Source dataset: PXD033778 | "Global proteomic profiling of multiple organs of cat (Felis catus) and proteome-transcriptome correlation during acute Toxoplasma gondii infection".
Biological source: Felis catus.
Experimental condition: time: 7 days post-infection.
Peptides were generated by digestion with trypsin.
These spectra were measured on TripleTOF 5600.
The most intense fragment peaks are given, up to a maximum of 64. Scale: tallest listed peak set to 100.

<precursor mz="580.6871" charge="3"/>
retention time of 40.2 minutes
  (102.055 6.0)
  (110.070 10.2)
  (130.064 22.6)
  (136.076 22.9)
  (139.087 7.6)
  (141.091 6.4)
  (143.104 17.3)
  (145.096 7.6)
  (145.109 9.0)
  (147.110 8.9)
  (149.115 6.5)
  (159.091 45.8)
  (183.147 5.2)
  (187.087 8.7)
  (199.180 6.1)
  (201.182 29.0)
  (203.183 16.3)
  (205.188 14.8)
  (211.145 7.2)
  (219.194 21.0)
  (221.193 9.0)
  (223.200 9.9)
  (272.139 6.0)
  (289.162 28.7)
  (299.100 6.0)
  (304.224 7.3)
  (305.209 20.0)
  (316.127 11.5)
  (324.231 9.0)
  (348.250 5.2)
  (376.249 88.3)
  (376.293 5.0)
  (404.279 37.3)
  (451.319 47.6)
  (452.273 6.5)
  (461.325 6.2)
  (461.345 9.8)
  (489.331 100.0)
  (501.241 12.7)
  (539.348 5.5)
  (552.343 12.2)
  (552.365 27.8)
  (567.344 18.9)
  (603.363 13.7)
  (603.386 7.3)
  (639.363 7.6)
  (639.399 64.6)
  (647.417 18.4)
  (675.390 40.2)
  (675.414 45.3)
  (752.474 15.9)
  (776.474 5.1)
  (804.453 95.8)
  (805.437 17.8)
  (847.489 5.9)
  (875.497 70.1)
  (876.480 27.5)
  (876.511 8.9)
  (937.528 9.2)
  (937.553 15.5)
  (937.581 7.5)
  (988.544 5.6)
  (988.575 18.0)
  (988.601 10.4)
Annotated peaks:
* 489.331 = b2
* 804.453 = b4
* 376.249 = b1
* 875.497 = b5
* 639.399 = y3
* 451.319 = y1
* 159.091 = Imm-W
* 675.414 = b3
* 552.365 = y2
* 647.417 = a3
* 988.575 = b6
* 752.474 = y4
* 316.127 = WE internal
* 461.345 = a2
* 102.055 = Imm-E
* 348.250 = a1
Rank 1: (itraq8)-ALWEALLSTK(itraq8)
Certainty: firm
Competing matches: -
Molecular formula: C67[13C]14H134N18[15N]2O21; Theoretical neutral mass: 1739.0443 Da; Mass error: -2.8 ppm; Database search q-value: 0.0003; Protein: Sec1 family domain containing 2 (SCFD2, A0ABI7VZZ9); Position in protein: 342-351; Precursor neutral mass: 1739.039 Da